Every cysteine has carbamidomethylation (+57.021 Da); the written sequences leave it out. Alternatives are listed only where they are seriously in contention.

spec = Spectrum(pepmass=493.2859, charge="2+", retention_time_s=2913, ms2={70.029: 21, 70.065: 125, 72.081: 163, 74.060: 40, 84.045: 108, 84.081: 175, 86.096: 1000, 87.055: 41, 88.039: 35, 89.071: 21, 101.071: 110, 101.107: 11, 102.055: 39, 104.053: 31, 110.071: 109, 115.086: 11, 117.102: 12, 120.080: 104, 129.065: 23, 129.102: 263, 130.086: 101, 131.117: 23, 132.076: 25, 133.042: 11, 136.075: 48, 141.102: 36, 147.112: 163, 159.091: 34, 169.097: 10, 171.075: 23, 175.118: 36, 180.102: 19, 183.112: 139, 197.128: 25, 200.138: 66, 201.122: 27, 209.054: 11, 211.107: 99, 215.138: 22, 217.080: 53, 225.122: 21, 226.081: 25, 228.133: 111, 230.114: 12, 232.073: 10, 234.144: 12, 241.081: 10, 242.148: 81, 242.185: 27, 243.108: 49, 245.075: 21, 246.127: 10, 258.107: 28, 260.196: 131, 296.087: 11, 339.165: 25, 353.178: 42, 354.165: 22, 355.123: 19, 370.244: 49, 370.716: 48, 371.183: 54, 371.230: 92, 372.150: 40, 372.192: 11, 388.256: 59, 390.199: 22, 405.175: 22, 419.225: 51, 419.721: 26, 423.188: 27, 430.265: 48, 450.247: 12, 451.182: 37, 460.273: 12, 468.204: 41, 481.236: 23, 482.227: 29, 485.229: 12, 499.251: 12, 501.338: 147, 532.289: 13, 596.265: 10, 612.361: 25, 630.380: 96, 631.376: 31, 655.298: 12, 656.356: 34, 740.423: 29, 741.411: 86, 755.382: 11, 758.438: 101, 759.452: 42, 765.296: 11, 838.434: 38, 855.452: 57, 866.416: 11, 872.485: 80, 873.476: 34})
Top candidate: LNQELQLK
Confidence: 99%
Other candidates: none
Modified residues: none
Formula: C43H76N12O14
Precursor error: -3.2 ppm
Bond coverage: 7 of 7
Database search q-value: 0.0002
Source protein: PIK3R1_2_3 (MEDL_24458, A0A8S3S046)
Protein positions: 2424-2431
Precursor neutral mass: 984.557 Da
Residues whose order the peaks leave open: none
Marked peaks: 147.112: y1 +K, 260.196: y2 +L, 388.256: y3 +Q, 501.338: y4 +L, 630.380: y5 +E, 758.438: y6 +Q, 872.485: y7 +N, 228.133: b2 +LN, 485.229: b4 +QE, 129.102: y1-18, 130.086: y1-17, 242.185: y2-18, 370.244: y3-18, 371.230: y3-17, 740.423: y6-18, 741.411: y6-17, 370.716: y6-18^2, 855.452: y7-17, 211.107: b2-17, 339.165: b3-17, 468.204: b4-17, 200.138: a2, 230.114: internal QE-28, 242.148: internal LQ, 243.108: internal NQ, 258.107: internal QE, 372.150: internal NQE, 499.251: internal QELQ, 84.045: Imm-E-18, 84.081: Imm-K-17, 86.096: Imm-L/I, 87.055: Imm-N, 101.071: Imm-Q, 101.107: Imm-K, 102.055: Imm-E

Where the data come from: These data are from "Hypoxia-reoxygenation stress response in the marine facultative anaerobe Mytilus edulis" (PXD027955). The sample under study is from Mytilus edulis. Recorded for this sample: material: digestive gland mitochondria; extract: phosphoprotein enrichment; treatment: normoxic control. Protease used: trypsin. Data acquired on Q Exactive.